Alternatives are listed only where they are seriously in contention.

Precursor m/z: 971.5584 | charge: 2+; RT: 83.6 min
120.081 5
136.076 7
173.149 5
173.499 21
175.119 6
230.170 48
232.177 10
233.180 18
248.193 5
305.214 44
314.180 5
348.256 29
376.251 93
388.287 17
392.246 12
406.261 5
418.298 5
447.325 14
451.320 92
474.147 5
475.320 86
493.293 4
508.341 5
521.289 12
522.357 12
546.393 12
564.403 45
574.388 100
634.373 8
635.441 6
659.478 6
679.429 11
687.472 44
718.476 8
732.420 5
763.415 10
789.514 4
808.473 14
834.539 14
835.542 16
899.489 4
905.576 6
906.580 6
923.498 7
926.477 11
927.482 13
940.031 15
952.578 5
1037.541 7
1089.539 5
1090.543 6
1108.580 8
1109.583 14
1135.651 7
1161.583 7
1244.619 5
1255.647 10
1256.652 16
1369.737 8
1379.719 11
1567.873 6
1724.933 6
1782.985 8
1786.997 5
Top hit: (+304.21)-AVVIFANDEDIK(+304.21) (99%)
Mods: a TMTpro tag on the N-terminus and a TMTpro tag on K12 | Mass error: -2.4 ppm | Share of listed intensity explained: 62% | Bonds covered: 11 of 11 | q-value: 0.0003 | Observed mass: 1941.102 Da
Ions assigned:
imm F	120.081
whole tag	305.214
a1	348.256
b1	376.251
a2	447.325
y1	451.320
int NDED	474.147
b2	475.320
a3	546.393
y2	564.403
b3	574.388
a4	659.478
y3	679.429
b4	687.472
y4	808.473
b5	834.539
b6	905.576
b6 isotope	906.580
y5	923.498
y6	1037.541
y7	1108.580
y8	1255.647
Another precursor seems to contribute: (+304.21)-SEIEYYAM(+15.99)LAK(+304.21)/2 at m/z 971.53, with b2 521.289, y2 522.357, b3 634.373, y3 635.441, b4 763.415, b5 926.477, b6 1089.539

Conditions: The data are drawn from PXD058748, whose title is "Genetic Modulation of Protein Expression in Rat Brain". Source species: Rattus norvegicus. Sample details: material: whole brain. Protein cleavage by trypsin. Instrument and fragmentation method: Orbitrap Fusion, HCD.